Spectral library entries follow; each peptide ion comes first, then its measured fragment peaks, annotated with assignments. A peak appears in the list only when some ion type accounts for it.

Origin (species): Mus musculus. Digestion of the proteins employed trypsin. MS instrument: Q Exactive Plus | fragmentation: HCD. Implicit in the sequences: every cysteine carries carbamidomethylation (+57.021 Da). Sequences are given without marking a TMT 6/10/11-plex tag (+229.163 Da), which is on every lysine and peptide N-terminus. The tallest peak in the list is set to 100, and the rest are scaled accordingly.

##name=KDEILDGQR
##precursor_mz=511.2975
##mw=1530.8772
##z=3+
#m/z|Height (%)|assignment
101.0712|10|imm. Q
112.0870|9|imm. R-NH3
158.0921|15|y1-NH3
175.1186|65|y1
201.1230|11|int. LD-CO
229.1179|12|int. LD
230.1696|55|whole tag
351.7301|64|b2 2+
360.1979|100|y3
416.2509|45|b3 2+
472.7933|26|b4 2+
505.2944|8|prec-H2O 3+
529.3347|17|b5 2+
586.8483|68|b6 2+
588.3085|8|y5
615.3591|14|b7 2+
679.3851|10|b8 2+
830.4317|10|y7
//
ID confidence: confident

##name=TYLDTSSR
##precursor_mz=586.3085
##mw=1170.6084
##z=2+
#m/z|Height (%)|assignment
112.0868|12|imm. R-NH3
136.0751|10|imm. Y
158.0917|30|y1-NH3
175.1182|61|y1
230.1692|66|whole tag
245.1234|20|y2-NH3
262.1500|9|y2
303.2211|11|a1
331.2165|17|b1
432.2186|12|y4-H2O
450.2285|100|y4
494.2798|25|b2
577.3031|12|prec-H2O 2+
607.3602|17|b3
722.3881|65|b4
841.3994|10|y7
//
ID confidence: confident

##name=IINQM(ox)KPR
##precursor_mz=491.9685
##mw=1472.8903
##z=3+
#m/z|Height (%)|assignment
175.1183|4|y1
230.1691|22|whole tag
255.1438|7|y2-NH3
272.1701|5|y2
315.2175|2|y3 2+
315.2582|4|a1
343.2524|10|b1
456.3363|6|b2
470.6356|100|prec-CH4SO 3+
570.3746|6|b3
670.4443|3|a4
698.4341|2|b4
//
ID confidence: confident

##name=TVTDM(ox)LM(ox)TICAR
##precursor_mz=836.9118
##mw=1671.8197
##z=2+
#m/z|Height (%)|assignment
158.0918|11|y1-NH3
175.1184|42|y1
230.1693|100|whole tag
246.1553|10|y2
303.2218|17|a1
331.2166|47|b1
389.1579|15|y3-NH3
402.2894|18|a2
430.2851|31|b2
519.2681|16|y4
531.3303|14|b3
618.3631|16|a4
646.3585|52|b4
729.3937|14|b5-CH4SO
804.9134|13|prec-CH4SO 2+
//
ID confidence: confident